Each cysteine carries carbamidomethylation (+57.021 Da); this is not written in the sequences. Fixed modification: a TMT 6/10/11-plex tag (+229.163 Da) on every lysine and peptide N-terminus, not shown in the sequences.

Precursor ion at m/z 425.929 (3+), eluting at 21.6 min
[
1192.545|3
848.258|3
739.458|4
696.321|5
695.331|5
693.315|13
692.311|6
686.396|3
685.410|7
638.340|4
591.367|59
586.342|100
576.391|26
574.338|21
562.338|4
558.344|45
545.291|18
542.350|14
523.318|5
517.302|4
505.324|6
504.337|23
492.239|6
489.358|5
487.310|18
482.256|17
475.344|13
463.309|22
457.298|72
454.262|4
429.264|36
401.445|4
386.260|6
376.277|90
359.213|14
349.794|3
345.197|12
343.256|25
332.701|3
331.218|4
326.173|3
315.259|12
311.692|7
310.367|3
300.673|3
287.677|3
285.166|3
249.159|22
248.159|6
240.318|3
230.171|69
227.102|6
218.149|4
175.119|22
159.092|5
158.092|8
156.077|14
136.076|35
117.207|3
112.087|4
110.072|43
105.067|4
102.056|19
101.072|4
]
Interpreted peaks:
- 376.277: y1
- 504.337: y2
- 591.367: y3
- 343.256: b1
- 457.298: b2
- 586.342: b3
- 685.410: b4
- 487.310: y2-NH3
- 574.338: y3-NH3
- 287.677: y3-NH3^2
- 315.259: a1
- 558.344: a3
- 101.072: immonium Q
- 102.056: immonium E
- 230.171: cleaved tag
Best candidate: LNEVSQK (prob. 98%)
Chemical formula: C50[13C]8H100N12[15N]2O17 | Calculated monoisotopic mass: 1274.7600 Da | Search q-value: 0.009 | Protein: Fibrillin-1 (FBN1, P35555)

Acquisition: Source species: Homo sapiens. Conditions of this sample: run type: fraction series; material: synovial tissue; mixed groups: rheumatoid arthritis pools and osteoarthritis pools; extract: high pH reversed-phase peptide fraction. The proteins underwent trypsin digestion. The instrument in this experiment was Q Exactive; ions were fragmented by HCD.